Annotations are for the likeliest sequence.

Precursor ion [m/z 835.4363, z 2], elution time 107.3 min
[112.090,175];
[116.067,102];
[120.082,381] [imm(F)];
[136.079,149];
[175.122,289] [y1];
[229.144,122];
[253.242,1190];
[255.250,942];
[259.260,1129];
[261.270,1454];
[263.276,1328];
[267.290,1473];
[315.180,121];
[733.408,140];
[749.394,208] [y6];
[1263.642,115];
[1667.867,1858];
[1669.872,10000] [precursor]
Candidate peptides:
  (tmtpro)-SLTEADFQELGR (confidence 0.60)
  other (confidence 0.40)

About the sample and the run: In terms of species, the sample is from Cricetulus griseus. Cell pellets lysed in RIPA, reduced/alkylated, on-bead trypsin digestion (KingFisher), TMTpro 16plex labeling, mixed, high-pH reversed-phase fractionation; nanoLC on Aurora C18 column with timsTOF Pro in DDA-PASEF positive mode. The sample: run type: fraction series; strain: CHO-K1 GS; material: cells; extract: tryptic peptides, high pH reversed-phase fraction; fraction: fraction 2. Proteins were proteolysed with trypsin. Mass spectrometer used: timsTOF Pro.